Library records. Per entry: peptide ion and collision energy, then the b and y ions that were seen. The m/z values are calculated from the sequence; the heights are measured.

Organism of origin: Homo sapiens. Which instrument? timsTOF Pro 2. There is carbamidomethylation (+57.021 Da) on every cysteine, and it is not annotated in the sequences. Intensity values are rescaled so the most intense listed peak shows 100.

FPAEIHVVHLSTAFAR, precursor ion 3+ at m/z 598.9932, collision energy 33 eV
245.128 34 b2
316.166 57 b3
348.179 36 b6++
383.216 19 y7++
445.208 35 b4
447.248 43 b8++
451.746 59 y8++
464.262 26 y4
501.280 10 y9++
515.777 82 b9++
550.814 15 y10++
558.292 35 b5
565.309 60 y5
615.835 36 b11++
619.344 47 y11++
652.341 100 y6
675.886 36 y12++
695.351 24 b6
701.878 88 b13++
740.407 51 y13++
765.425 39 y7
775.412 18 b14++
775.926 70 y14++
794.420 38 b7
824.452 46 y15++
893.488 25 b8
902.484 17 y8
1001.553 52 y9
1030.547 18 b9
1100.621 16 y10
1237.680 25 y11

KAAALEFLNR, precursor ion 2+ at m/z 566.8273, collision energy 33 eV
289.162 26 y2
342.214 54 b4
402.246 23 y3
455.298 26 b5
549.314 42 y4
584.340 27 b6
678.357 88 y5
731.409 20 b7
791.441 44 y6
844.493 23 b8
862.478 73 y7
933.515 100 y8
958.536 19 b9
1004.552 78 y9

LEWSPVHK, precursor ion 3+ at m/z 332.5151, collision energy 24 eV
240.650 5 y4++
284.166 100 y5++
284.172 64 y2
383.240 40 y3
480.293 47 y4
516.245 24 b4
567.325 38 y5

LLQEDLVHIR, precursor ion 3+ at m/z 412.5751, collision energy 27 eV
288.203 74 y2
355.234 41 b3
425.262 77 y3
505.275 93 y8++
524.330 62 y4
561.817 70 y9++
599.304 62 b5
637.414 80 y5
712.388 81 b6
752.441 100 y6
881.484 65 y7
1009.543 37 y8

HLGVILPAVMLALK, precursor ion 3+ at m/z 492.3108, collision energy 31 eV
251.150 43 b2
260.197 36 y2
308.172 58 b3
331.234 71 y3
401.253 39 b8++
407.240 49 b4
421.762 47 y8++
444.318 44 y4
520.324 32 b5
575.359 51 y5
633.408 100 b6
674.427 30 y6
745.464 67 y7
801.498 19 b8
842.517 50 y8
900.567 49 b9
955.601 31 y9

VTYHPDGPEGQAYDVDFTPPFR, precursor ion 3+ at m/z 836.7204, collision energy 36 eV
258.650 30 y4++
322.187 15 y2
419.240 10 y3
434.203 30 b8++
498.725 24 b9++
501.246 17 b4
516.293 100 y4
527.235 22 b10++
591.265 39 b11++
617.341 27 y5
626.783 33 b12++
628.801 26 y10++
664.320 17 y11++
708.315 24 b13++
713.325 24 b6
728.349 19 y12++
756.859 34 y13++
764.409 41 y6
765.828 30 b14++
770.347 16 b7
815.363 17 b15++
867.400 12 b8
869.907 17 y15++
872.876 30 b16++
879.436 71 y7
946.410 22 b17++
978.504 9 y8
996.442 27 b9
996.934 30 b18++
1004.458 21 y18++
1053.464 14 b10
1093.531 19 y9
1154.519 14 y20++
1181.522 17 b11
1252.559 9 b12
1256.595 26 y10
1327.632 12 y11
1415.623 9 b13

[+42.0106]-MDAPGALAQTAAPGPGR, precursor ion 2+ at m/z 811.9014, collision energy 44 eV
289.085 30 b2
360.122 42 b3
457.175 27 b4
483.267 51 y5
514.197 69 b5
554.305 42 y6
585.234 30 b6
625.342 55 y7
698.318 23 b7
726.389 57 y8
769.355 40 b8
854.448 51 y9
925.485 100 y10
998.461 35 b10
1038.569 49 y11
1109.606 33 y12
1166.628 25 y13
1263.680 58 y14
1334.718 22 y15

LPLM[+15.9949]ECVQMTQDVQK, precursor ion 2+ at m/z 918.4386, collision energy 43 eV
374.240 54 y3
471.264 52 b4
489.267 22 y4
600.306 47 b5
617.325 34 y5
718.373 100 y6
849.413 39 y7
859.405 48 b7
977.472 38 y8
987.464 28 b8
1076.541 29 y9
1219.552 23 b10
1236.571 7 y10
1365.614 22 y11
1561.706 17 b13

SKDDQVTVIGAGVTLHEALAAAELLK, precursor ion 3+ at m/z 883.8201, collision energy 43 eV
331.161 55 b3
373.281 27 y3
446.188 84 b4
522.272 100 b10++
573.361 39 y5
574.247 67 b5
583.332 57 y11++
635.836 43 b13++
639.874 46 y12++
644.398 28 y6
673.315 55 b6
690.398 16 y13++
715.435 18 y7
774.363 35 b7
803.962 41 y16++
811.431 39 b16++
828.519 46 y8
832.473 41 y17++
873.431 53 b8
875.952 23 b17++
889.015 44 y18++
899.556 23 y9
911.471 31 b18++
938.549 42 y19++
968.013 29 b19++
986.515 11 b9
989.073 86 y20++
1003.531 27 b20++
1028.599 10 y10
1038.607 35 y21++
1039.050 16 b21++
1043.537 13 b10
1102.636 29 y22++
1114.574 21 b11
1139.090 26 b23++
1160.150 31 y23++
1165.658 33 y11
1171.595 8 b12
1195.632 39 b24++
1217.663 4 y24++
1270.664 18 b13
1371.711 18 b14
1379.789 8 y13
1535.879 28 y15